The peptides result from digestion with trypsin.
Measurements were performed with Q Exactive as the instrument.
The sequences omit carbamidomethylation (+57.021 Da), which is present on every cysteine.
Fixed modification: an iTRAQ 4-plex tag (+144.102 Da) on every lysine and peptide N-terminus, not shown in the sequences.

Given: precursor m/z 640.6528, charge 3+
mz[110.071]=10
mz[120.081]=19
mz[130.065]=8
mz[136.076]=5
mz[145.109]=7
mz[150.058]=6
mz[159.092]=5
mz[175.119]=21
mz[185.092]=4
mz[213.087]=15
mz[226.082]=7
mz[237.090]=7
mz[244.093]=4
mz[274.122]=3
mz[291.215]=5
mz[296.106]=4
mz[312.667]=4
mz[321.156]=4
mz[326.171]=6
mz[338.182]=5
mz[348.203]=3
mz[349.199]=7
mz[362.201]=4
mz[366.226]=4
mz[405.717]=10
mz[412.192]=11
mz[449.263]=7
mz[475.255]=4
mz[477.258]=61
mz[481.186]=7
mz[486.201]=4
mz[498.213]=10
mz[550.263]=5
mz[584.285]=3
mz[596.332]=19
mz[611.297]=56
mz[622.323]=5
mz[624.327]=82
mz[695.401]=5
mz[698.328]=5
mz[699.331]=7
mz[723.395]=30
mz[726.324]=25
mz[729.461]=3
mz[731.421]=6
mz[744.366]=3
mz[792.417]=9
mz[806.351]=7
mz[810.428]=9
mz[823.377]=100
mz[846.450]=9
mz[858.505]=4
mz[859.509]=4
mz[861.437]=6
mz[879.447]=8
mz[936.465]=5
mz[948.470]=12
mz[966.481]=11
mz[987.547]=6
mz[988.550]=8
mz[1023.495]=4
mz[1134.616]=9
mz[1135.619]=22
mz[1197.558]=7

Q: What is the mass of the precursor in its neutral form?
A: A neutral mass of 1918.937 Da follows from (m/z − 1.00728) × 3.

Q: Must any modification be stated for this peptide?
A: No, none to report.

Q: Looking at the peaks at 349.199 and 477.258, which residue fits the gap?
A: The residue mass of glutamine (Q) is 128.059, which matches the gap of 128.059.

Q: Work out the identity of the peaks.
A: Imm-F at 120.081; Imm-Y at 136.076; tag ion at 145.109; y1 at 175.119; internal PD-28 at 185.092; internal PD at 213.087; internal IC at 274.122; y2-17 at 321.156; internal LPD at 326.171; y2 at 338.182; b2 at 349.199; y6(2+) at 412.192; a3 at 449.263; b3 at 477.258; y3-17 at 481.186; internal PDIC at 486.201; y3 at 498.213; a4 at 596.332; y4 at 611.297; b4 at 624.327; a5 at 695.401; b5 at 723.395; y5 at 726.324; b6-18 at 792.417; y6-17 at 806.351; b6 at 810.428; y6 at 823.377; b7-18 at 879.447; y7 at 936.465; b8-18 at 966.481; y8 at 1023.495; y10 at 1197.558

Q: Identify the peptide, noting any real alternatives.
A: GFQFVSSSLPDICYR
Probability: 99%
Alternatives: -

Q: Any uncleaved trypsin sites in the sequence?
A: No missed cleavages.